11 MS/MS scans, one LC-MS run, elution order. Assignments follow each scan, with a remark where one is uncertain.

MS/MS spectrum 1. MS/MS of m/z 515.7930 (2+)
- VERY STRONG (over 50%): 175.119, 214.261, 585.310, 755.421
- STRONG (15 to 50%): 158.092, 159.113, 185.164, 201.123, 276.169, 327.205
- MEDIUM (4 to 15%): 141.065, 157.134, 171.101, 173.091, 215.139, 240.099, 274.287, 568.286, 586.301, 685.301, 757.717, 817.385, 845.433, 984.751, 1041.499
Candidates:
- FKGLPGAQGR, probability 90%
Molecular formula: C46H75N15O12 | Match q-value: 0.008
Fragment assignments: y1-17 at 158.092, y1 at 175.119, b2 at 276.169, y6-17 at 568.286, y6 at 585.310, y8 at 755.421

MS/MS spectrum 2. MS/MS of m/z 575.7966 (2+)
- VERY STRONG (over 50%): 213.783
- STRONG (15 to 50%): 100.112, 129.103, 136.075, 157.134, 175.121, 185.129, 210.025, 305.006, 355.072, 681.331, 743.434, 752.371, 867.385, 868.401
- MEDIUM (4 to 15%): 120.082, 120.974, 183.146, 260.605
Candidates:
- ALVDAASGYAGR, probability 90%
Molecular formula: C49H79N15O17 | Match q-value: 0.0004
Fragment assignments: imm Y at 136.075, a2 at 157.134, y1 at 175.121, b2 at 185.129, y7 at 681.331, y8 at 752.371, y9 at 867.385

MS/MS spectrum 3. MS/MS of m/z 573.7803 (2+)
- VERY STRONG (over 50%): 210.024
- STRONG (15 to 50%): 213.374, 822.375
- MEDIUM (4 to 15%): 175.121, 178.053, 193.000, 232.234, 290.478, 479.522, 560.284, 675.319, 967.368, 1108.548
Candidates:
- NPLFDGAQER, probability 90%
Molecular formula: C49H75N15O17 | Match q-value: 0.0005
Fragment assignments: y1 at 175.121, y5 at 560.284, y7 at 822.375

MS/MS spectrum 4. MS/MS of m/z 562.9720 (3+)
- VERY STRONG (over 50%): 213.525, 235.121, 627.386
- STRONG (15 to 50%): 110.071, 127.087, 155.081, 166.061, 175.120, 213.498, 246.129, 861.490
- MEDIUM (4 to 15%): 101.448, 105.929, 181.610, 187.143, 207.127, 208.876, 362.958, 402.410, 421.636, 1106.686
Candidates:
- GPLC[Carbamidomethyl]LGIDPHPELLR, probability 90%
Molecular formula: C75H123N21O21S | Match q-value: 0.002
Fragment assignments: imm H at 110.071, a2 at 127.087, b2 at 155.081, y1 at 175.120, int. PH at 235.121, y5 at 627.386, y7 at 861.490

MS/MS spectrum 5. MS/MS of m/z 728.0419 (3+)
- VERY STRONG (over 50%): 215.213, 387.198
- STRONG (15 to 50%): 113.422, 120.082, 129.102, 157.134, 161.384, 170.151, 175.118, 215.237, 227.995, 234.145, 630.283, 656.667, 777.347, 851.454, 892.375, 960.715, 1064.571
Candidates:
- SADPAKPIAVNIIDFGADPDR, probability 90%
Molecular formula: C96H152N26O32 | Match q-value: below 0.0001
Fragment assignments: imm F at 120.082, y1 at 175.118, y3 at 387.198, y6 at 630.283, y7 at 777.347, b9 at 851.454, y8 at 892.375, b11 at 1064.571

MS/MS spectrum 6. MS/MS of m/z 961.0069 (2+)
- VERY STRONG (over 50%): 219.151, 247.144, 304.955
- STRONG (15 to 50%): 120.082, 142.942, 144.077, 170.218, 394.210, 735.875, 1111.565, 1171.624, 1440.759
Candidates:
- VFFSPATGANAVEGEILAK, probability 60%
Fragment assignments: imm F at 120.082, a2 at 219.151, b2 at 247.144, b3 at 394.210, y12 at 1171.624, y15 at 1440.759

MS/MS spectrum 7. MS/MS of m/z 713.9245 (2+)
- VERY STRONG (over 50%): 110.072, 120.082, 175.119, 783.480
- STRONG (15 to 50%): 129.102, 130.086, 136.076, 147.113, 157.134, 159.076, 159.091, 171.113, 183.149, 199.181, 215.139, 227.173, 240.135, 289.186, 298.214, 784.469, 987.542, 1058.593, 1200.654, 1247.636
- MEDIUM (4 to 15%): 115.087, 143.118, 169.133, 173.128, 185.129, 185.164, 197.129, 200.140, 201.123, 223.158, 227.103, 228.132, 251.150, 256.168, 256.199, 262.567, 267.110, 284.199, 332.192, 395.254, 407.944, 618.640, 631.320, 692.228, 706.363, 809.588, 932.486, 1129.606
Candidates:
- LLAAAGFPVEALVR, probability 90%
Molecular formula: C67H111N17O17 | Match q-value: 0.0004
Fragment assignments: imm F at 120.082, y1 at 175.119, a2 at 199.181, b2 at 227.173, b3 at 298.214, y7 at 783.480, y10 at 1058.593, y12 at 1200.654

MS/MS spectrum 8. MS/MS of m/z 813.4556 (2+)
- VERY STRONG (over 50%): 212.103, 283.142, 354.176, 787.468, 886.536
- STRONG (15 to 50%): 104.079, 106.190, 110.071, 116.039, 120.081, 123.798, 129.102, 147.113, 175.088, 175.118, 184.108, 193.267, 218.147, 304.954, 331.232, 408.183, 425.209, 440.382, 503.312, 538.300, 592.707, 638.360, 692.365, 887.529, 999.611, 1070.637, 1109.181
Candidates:
- AMPNAAALVGAGVTALAK, probability 90%
Molecular formula: C71H124N20O21S | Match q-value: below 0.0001
Fragment assignments: y1-18 at 129.102, y1 at 147.113, a2 at 175.088, y2 at 218.147, y3 at 331.232, int. PNAA at 354.176, int. PNAAA at 425.209, y5 at 503.312, y9 at 787.468, y10 at 886.536, y11 at 999.611, y12 at 1070.637

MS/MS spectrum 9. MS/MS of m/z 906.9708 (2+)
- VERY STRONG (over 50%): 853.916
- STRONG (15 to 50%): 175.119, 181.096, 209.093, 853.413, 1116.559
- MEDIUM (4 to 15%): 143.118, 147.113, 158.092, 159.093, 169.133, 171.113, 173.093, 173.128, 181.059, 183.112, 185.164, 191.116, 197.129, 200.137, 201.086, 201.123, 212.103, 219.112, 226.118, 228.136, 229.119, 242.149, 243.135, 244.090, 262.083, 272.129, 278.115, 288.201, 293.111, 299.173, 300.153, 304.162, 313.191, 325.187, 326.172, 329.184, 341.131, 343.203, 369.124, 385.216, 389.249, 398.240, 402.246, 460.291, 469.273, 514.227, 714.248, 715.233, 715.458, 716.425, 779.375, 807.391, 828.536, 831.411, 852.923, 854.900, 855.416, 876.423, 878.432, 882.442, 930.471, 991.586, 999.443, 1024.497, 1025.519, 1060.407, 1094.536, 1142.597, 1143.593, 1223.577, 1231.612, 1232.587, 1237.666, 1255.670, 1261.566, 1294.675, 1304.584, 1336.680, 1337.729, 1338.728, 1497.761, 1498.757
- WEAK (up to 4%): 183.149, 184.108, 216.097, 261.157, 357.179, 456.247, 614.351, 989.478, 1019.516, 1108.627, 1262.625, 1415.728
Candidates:
- GLQVAIDPSAAINMAWR, probability 95%
Molecular formula: C80H129N23O23S | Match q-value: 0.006
Fragment assignments: a2 at 143.118, y1-17 at 158.092, imm W at 159.093, b2 at 171.113, y1 at 175.119, b3 at 299.173, b4 at 398.240, b5 at 469.273, y9 at 1019.516, y10 at 1116.559, y11 at 1231.612, y13 at 1415.728, y14-17 at 1497.761, y14-17+i at 1498.757

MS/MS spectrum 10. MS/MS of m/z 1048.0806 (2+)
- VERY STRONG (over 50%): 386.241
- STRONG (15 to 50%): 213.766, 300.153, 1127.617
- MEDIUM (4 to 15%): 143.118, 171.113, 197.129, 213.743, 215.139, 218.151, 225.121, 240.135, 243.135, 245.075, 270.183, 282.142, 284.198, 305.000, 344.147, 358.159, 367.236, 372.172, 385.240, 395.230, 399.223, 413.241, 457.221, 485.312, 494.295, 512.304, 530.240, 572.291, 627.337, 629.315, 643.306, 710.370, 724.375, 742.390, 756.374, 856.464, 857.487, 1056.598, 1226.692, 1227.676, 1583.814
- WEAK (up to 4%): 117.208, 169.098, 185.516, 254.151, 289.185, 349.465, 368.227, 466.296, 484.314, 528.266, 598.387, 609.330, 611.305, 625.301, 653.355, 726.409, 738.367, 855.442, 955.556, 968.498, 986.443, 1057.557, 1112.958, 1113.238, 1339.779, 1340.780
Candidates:
- EIGLVDELVATVEELVPAAK, probability 99%
Molecular formula: C94H159N21O32 | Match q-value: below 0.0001
Fragment assignments: int. IG-28 at 143.118, int. PA at 169.098, int. IG at 171.113, int. VP at 197.129, a2 at 215.139, y2 at 218.151, b2-18 at 225.121, int. PAA at 240.135, b2 at 243.135, int. DE at 245.075, int. GLV at 270.183, b3-18 at 282.142, int. IGL at 284.198, y3 at 289.185, b3 at 300.153, int. VDE at 344.147, int. DEL at 358.159, y4-18 at 368.227, int. EEL at 372.172, a4 at 385.240, y4 at 386.241, b4-18 at 395.230, b4 at 413.241, a5 at 484.314, y5 at 485.312, b5-18 at 494.295, b5 at 512.304, y6 at 598.387, b6-18 at 609.330, b6 at 627.337, y14-17(2+) at 726.409, b7-18 at 738.367, b7 at 756.374, y8 at 856.464, y9 at 955.556, y10 at 1056.598, y11 at 1127.617, y12 at 1226.692, y13 at 1339.779, y13+i at 1340.780

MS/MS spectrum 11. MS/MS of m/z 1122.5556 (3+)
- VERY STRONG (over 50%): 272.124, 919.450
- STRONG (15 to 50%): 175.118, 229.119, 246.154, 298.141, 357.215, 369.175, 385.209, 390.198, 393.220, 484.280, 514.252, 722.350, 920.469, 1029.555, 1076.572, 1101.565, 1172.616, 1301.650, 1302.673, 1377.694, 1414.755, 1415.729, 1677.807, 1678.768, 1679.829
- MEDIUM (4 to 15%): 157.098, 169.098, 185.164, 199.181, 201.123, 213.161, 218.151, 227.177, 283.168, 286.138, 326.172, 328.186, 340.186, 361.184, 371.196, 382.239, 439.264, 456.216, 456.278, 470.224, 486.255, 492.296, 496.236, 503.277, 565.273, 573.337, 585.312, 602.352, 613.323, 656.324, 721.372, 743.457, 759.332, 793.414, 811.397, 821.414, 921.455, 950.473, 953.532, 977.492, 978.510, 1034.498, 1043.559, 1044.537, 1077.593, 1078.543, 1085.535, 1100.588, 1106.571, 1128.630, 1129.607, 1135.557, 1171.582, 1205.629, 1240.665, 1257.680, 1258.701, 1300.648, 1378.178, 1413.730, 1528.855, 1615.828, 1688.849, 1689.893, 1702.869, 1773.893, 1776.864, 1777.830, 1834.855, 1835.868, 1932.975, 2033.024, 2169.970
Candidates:
- GVDLVEPDGTTIHVGVVPETSQTDPTGVGDAFR, probability 90%
Molecular formula: C145H229N39O53 | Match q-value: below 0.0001
Fragment assignments: b2 at 157.098, y1 at 175.118, b3 at 272.124, int. VEP at 326.172, int. VDL at 328.186, a4 at 357.215, y7(2+) at 361.184, b4 at 385.209, y3 at 393.220, b5 at 484.280, y5 at 565.273, b6 at 613.323, y7 at 721.372, y9 at 919.450, y10 at 1034.498, y11 at 1135.557, b14-18 at 1415.729, y17 at 1776.864
Likely also present: IIAQEDDTVEVGGELAVIGDAK, charge 2, m/z 1121.58; its peaks: y2 at 218.151, b2 at 227.177, y4 at 390.198, y6 at 602.352, y11 at 1029.555, y12 at 1128.630, y13 at 1257.680

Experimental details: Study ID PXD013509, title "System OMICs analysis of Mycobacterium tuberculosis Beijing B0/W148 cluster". Sample origin: Mycobacterium tuberculosis. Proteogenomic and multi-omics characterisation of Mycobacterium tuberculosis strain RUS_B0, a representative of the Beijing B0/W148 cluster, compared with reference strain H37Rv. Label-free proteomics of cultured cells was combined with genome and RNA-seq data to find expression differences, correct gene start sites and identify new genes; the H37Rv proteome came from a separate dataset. Sample conditions: material: cells; medium: Middlebrook 7H9 with OADC; extract: whole-cell lysate, in-gel trypsin digest. The protease used was trypsin. Measurements were performed with Q Exactive as the instrument.